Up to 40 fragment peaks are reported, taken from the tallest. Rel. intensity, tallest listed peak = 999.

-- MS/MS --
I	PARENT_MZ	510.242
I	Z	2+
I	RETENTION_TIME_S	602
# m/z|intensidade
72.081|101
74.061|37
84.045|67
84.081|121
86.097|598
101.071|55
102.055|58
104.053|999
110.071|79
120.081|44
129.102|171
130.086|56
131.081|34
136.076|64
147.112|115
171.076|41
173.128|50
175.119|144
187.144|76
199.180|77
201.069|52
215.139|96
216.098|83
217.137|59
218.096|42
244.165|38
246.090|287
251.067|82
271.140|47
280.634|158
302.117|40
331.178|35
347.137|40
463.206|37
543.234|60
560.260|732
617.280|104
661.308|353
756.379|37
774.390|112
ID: GGMLTPC[Carbamidomethyl]QR
ID confidence: confident
Mods: carbamidomethylation on C7
Calculated mass: 1018.4688 Da
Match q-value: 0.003
Order not shown by the fragments: G1-M3, C7-Q8
Fragment matches:
175.12 → y1
463.21 → y3
560.26 → y4
280.63 → y4²⁺
661.31 → y5
774.39 → y6
246.09 → b3
543.23 → y4-NH3
756.38 → y6-H2O
218.10 → a3
187.14 → int. LT-CO
215.14 → int. LT
74.06 → imm T
84.05 → imm Q-NH3
86.10 → imm L/I
101.07 → imm Q
104.05 → imm M

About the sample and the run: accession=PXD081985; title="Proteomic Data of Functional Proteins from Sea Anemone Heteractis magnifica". Conditions of this sample: organism: Heteractis magnifica; material: tentacle tissue. Digestion protease: trypsin. The instrument was Q Exactive, and the fragmentation method was HCD.